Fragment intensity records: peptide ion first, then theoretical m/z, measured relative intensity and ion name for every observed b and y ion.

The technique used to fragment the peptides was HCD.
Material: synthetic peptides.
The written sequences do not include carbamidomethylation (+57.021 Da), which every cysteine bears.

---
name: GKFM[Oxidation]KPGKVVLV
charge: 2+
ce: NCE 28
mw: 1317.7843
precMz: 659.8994
data:
  - [601.360, 100, "b11(2+)"]
  - [544.818, 63, "b10(2+)"]
  - [231.170, 18, "y2"]
  - [186.124, 16, "b2"]
  - [711.476, 15, "y7"]
  - [495.284, 15, "b9(2+)"]
  - [567.341, 13, "y10(2+)"]
  - [608.323, 10, "b5"]
  - [1088.629, 8, "b10"]
  - [1133.675, 6, "y10"]
  - [445.749, 6, "b8(2+)"]
  - [989.560, 5, "b9"]
  - [839.571, 5, "y8"]
  - [480.228, 4, "b4"]
  - [890.492, 3, "b8"]

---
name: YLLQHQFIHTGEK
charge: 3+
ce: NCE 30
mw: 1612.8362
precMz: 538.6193
data:
  - [669.352, 100, "y11(2+)"]
  - [669.851, 55, "b11(2+)"]
  - [725.894, 41, "y12(2+)"]
  - [548.780, 37, "y9(2+)"]
  - [277.155, 29, "b2"]
  - [147.113, 28, "y1"]
  - [571.283, 22, "y5"]
  - [1096.553, 12, "y9"]
  - [831.436, 12, "y7"]
  - [434.225, 12, "y4"]
  - [959.495, 11, "y8"]
  - [286.145, 10, "y5(2+)"]
  - [612.810, 8, "y10(2+)"]
  - [684.367, 7, "y6"]
  - [333.177, 5, "y3"]

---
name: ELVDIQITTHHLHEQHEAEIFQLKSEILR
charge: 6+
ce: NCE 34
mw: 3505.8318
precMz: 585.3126
data:
  - [617.362, 100, "y5"]
  - [745.457, 58, "y6"]
  - [175.119, 42, "y1"]
  - [567.338, 29, "y9(2+)"]
  - [858.541, 28, "y7"]
  - [243.134, 28, "b2"]
  - [786.417, 24, "y19(3+)"]
  - [723.919, 23, "y12(2+)"]
  - [788.441, 19, "y13(2+)"]
  - [373.232, 17, "y6(2+)"]
  - [457.229, 16, "b4"]
  - [530.330, 15, "y4"]
  - [899.468, 14, "y22(3+)"]
  - [401.287, 14, "y3"]
  - [986.599, 13, "y8"]
  - [1133.668, 13, "y9"]
  - [249.157, 13, "y6(3+)"]
  - [288.203, 11, "y2"]
  - [623.880, 11, "y10(2+)"]
  - [688.401, 11, "y11(2+)"]
  - [657.350, 11, "y16(3+)"]
  - [571.649, 10, "y14(3+)"]
  - [832.103, 9, "y20(3+)"]
  - [698.372, 9, "b6"]
  - [429.774, 8, "y7(2+)"]
  - [493.803, 8, "y8(2+)"]
  - [570.313, 8, "b5"]
  - [740.731, 8, "y18(3+)"]
  - [985.521, 7, "y16(2+)"]

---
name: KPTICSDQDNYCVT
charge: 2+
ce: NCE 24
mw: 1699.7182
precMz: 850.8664
data:
  - [741.803, 100, "b12(2+)"]
  - [1322.568, 93, "b11"]
  - [661.788, 86, "b11(2+)"]
  - [791.337, 73, "b13(2+)"]
  - [379.165, 59, "y3"]
  - [219.134, 43, "y2"]
  - [1159.505, 42, "b10"]
  - [1482.599, 35, "b12"]
  - [580.256, 32, "b10(2+)"]
  - [440.287, 27, "b4"]
  - [1045.462, 21, "b9"]
  - [600.317, 17, "b5"]
  - [930.435, 16, "b8"]
  - [802.376, 16, "b7"]
  - [226.155, 11, "b2"]
  - [542.228, 8, "y4"]
  - [327.203, 6, "b3"]
  - [120.066, 5, "y1"]
  - [1374.530, 5, "y11"]
  - [656.271, 5, "y5"]
  - [523.235, 4, "b9(2+)"]
  - [1261.446, 3, "y10"]

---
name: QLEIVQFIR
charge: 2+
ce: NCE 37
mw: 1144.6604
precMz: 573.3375
data:
  - [904.525, 100, "y7"]
  - [662.398, 92, "y5"]
  - [775.482, 61, "y6"]
  - [563.330, 52, "y4"]
  - [175.119, 27, "y1"]
  - [435.271, 23, "y3"]
  - [1017.609, 12, "y8"]
  - [288.203, 10, "y2"]
  - [371.193, 10, "b3"]
  - [242.150, 9, "b2"]
  - [484.277, 1, "b4"]

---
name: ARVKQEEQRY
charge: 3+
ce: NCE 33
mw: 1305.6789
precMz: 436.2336
data:
  - [455.309, 100, "b4"]
  - [724.326, 91, "y5"]
  - [595.283, 84, "y4"]
  - [466.241, 82, "y3"]
  - [228.146, 54, "b2"]
  - [327.214, 53, "b3"]
  - [292.187, 28, "b5(2+)"]
  - [583.367, 17, "b5"]
  - [338.182, 17, "y2"]
  - [852.385, 16, "y6"]
  - [356.709, 15, "b6(2+)"]
  - [182.081, 8, "y1"]

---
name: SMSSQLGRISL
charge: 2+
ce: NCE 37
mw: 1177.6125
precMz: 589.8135
data:
  - [960.547, 100, "y9"]
  - [545.341, 62, "y5"]
  - [658.425, 60, "y6"]
  - [873.515, 44, "y8"]
  - [219.080, 37, "b2"]
  - [132.102, 29, "y1"]
  - [786.483, 27, "y7"]
  - [847.409, 19, "b8"]
  - [219.134, 15, "y2"]
  - [306.112, 11, "b3"]
  - [488.319, 5, "y4"]

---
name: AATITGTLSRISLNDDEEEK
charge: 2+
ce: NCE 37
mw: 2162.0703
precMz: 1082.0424
data:
  - [244.129, 100, "b3"]
  - [276.155, 47, "y2"]
  - [147.113, 43, "y1"]
  - [143.081, 36, "b2"]
  - [1514.817, 29, "b15"]
  - [534.241, 28, "y4"]
  - [972.547, 24, "b10"]
  - [1629.844, 23, "b16"]
  - [649.268, 17, "y5"]
  - [1705.824, 17, "y15"]
  - [405.198, 15, "y3"]
  - [960.481, 13, "y17(2+)"]
  - [1806.872, 13, "y16"]
  - [853.416, 12, "y15(2+)"]
  - [729.414, 12, "b8"]

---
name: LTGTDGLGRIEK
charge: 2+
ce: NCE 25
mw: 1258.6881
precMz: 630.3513
data:
  - [573.809, 100, "y11(2+)"]
  - [523.285, 95, "y10(2+)"]
  - [772.468, 75, "y7"]
  - [1045.564, 62, "y10"]
  - [215.139, 40, "b2"]
  - [488.235, 40, "b5"]
  - [602.362, 33, "y5"]
  - [887.495, 31, "y8"]
  - [1113.590, 29, "b11"]
  - [147.113, 20, "y1"]
  - [557.299, 14, "b11(2+)"]
  - [988.542, 12, "y9"]
  - [494.775, 11, "y9(2+)"]
  - [984.547, 11, "b10"]
  - [373.208, 9, "b4"]
  - [276.155, 9, "y2"]
  - [1146.611, 8, "y11"]
  - [871.463, 8, "b9"]
  - [389.239, 7, "y3"]
  - [715.446, 6, "y6"]
  - [658.341, 5, "b7"]
  - [386.737, 5, "y7(2+)"]
  - [444.251, 4, "y8(2+)"]
  - [545.341, 4, "y4"]
  - [545.257, 3, "b6"]
  - [272.160, 2, "b3"]
  - [492.777, 2, "b10(2+)"]
  - [436.235, 2, "b9(2+)"]

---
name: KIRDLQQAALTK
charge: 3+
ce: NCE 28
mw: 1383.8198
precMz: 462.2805
data:
  - [628.870, 100, "y11(2+)"]
  - [503.319, 68, "y5"]
  - [512.799, 65, "b9(2+)"]
  - [631.377, 58, "y6"]
  - [248.160, 56, "y2"]
  - [147.113, 52, "y1"]
  - [513.314, 46, "b4"]
  - [432.282, 43, "y4"]
  - [477.280, 40, "b8(2+)"]
  - [572.328, 31, "y10(2+)"]
  - [377.732, 29, "b6(2+)"]
  - [569.341, 26, "b10(2+)"]
  - [754.457, 25, "b6"]
  - [441.761, 25, "b7(2+)"]
  - [313.703, 20, "b5(2+)"]
  - [361.245, 18, "y3"]
  - [619.864, 12, "b11(2+)"]
  - [1024.590, 11, "b9"]
  - [872.520, 7, "y8"]
  - [759.436, 6, "y7"]
  - [257.161, 5, "b4(2+)"]
  - [436.764, 5, "y8(2+)"]
  - [882.516, 5, "b7"]

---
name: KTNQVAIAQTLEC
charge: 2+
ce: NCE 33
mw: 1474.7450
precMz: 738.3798
data:
  - [179.048, 100, "y1"]
  - [755.441, 41, "b7"]
  - [308.091, 23, "y2"]
  - [642.357, 22, "b6"]
  - [826.478, 19, "b8"]
  - [571.320, 15, "b5"]
  - [528.296, 13, "b10(2+)"]
  - [954.537, 10, "b9"]
  - [1055.584, 10, "b10"]
  - [344.193, 9, "b3"]
  - [472.251, 7, "b4"]
  - [413.743, 7, "b8(2+)"]
  - [421.175, 6, "y3"]
  - [1168.668, 5, "b11"]
  - [378.224, 4, "b7(2+)"]
  - [522.223, 4, "y4"]
  - [321.682, 3, "b6(2+)"]
  - [650.281, 2, "y5"]
  - [1297.711, 2, "b12"]
  - [721.319, 2, "y6"]
  - [230.150, 2, "b2"]
  - [477.772, 1, "b9(2+)"]
  - [834.403, 1, "y7"]

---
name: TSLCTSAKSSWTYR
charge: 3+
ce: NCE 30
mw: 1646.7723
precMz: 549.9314
data:
  - [673.812, 100, "y11(2+)"]
  - [730.354, 79, "y12(2+)"]
  - [773.870, 51, "y13(2+)"]
  - [593.796, 45, "y10(2+)"]
  - [799.373, 41, "y6"]
  - [189.087, 29, "b2"]
  - [543.272, 21, "y9(2+)"]
  - [712.341, 16, "y5"]
  - [927.468, 16, "y7"]
  - [625.309, 12, "y4"]
  - [1186.585, 12, "y10"]
  - [1085.537, 11, "y9"]
  - [439.230, 11, "y3"]
  - [998.505, 11, "y8"]
  - [175.119, 10, "y1"]
  - [464.238, 6, "y7(2+)"]
  - [499.756, 4, "y8(2+)"]
  - [338.182, 4, "y2"]
  - [462.202, 2, "b4"]
  - [1346.616, 2, "y11"]
  - [302.171, 1, "b3"]